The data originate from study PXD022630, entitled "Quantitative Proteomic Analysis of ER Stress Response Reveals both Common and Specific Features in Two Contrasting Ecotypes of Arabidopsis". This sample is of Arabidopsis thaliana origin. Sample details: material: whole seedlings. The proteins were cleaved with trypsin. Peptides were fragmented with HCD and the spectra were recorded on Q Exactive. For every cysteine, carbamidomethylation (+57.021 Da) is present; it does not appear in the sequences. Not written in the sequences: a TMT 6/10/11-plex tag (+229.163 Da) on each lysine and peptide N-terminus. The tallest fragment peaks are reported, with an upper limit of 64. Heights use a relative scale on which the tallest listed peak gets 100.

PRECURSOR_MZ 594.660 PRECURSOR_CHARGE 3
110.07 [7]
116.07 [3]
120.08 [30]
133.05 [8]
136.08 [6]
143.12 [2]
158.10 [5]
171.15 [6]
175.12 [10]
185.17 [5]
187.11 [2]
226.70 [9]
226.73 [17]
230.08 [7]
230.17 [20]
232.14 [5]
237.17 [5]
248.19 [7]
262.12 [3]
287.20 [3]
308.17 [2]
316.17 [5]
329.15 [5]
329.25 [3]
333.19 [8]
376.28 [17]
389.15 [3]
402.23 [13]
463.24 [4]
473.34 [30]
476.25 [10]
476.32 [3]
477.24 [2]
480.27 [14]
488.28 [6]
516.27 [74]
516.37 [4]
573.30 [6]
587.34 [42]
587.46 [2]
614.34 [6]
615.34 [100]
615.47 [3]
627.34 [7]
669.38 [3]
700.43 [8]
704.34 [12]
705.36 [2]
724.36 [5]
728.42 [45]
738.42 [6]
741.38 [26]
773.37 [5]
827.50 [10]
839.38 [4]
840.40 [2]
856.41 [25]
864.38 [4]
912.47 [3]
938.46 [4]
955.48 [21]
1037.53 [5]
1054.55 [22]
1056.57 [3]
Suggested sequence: GDNVIVVDNFFTGR
Estimated confidence: almost certain, 99%
PTMs: only the fixed ones | Molecular formula: C77[13C]4H125N20[15N]O24 | Share of listed intensity explained: 72% | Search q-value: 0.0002 | Measured neutral mass: 1780.958 Da | Stretches of unproven order: none
Ions assigned: F immonium (120.08) | y1-NH3 (158.10) | y1 (175.12) | int. DN (230.08) | cleaved tag (230.17) | y2 (232.14) | int. NF (262.12) | b1 (287.20) | y3-NH3 (316.17) | int. DNV (329.15) | y3 (333.19) | b2 (402.23) | y4-NH3 (463.24) | y4 (480.27) | a3 (488.28) | b3 (516.27) | a4 (587.34) | b4 (615.34) | y5 (627.34) | a5 (700.43) | y6-NH3 (724.36) | b5 (728.42) | y6 (741.38) | b6 (827.50) | y7-NH3 (839.38) | y7 (856.41) | y8-NH3 (938.46) | y8 (955.48) | y9-NH3 (1037.53) | y9 (1054.55)